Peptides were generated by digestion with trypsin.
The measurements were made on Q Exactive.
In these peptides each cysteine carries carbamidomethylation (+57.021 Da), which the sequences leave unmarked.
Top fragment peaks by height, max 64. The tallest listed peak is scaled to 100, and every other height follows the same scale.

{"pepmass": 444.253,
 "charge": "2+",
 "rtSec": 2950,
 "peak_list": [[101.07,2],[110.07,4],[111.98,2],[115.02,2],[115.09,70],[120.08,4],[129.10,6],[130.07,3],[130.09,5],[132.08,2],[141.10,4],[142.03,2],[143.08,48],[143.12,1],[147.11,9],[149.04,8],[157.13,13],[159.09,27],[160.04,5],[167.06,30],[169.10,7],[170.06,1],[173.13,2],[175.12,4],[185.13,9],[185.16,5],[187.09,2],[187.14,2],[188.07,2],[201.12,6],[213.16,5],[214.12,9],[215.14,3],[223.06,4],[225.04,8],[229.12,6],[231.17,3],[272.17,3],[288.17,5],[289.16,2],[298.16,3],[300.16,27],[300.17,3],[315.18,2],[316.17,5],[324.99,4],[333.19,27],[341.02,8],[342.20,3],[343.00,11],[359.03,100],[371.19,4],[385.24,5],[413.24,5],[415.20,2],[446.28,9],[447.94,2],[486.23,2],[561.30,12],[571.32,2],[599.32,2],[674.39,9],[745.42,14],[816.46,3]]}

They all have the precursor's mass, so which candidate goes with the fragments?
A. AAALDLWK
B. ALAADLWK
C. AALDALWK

Option A: AAALDLWK. Counting the matched b and y ions gives 9 for A, 6 for B and 7 for C.

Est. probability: 0.99
Assignments: 115.09 [a(2)] | 129.10 [y(1)-H2O] | 130.09 [y(1)-NH3] | 143.08 [b(2)] | 147.11 [y(1)] | 157.13 [internal AL-CO] | 159.09 [immonium W] | 185.13 [internal AL] | 201.12 [internal LD-CO] | 214.12 [b(3)] | 229.12 [internal LD] | 272.17 [internal LW-CO] | 300.16 [internal ALD] | 300.17 [internal LW] | 315.18 [y(2)-H2O] | 316.17 [y(2)-NH3] | 333.19 [y(2)] | 342.20 [internal LDL] | 371.19 [internal AALD] | 413.24 [internal ALDL] | 415.20 [internal DLW] | 446.28 [y(3)] | 561.30 [y(4)] | 674.39 [y(5)] | 745.42 [y(6)] | 816.46 [y(7)]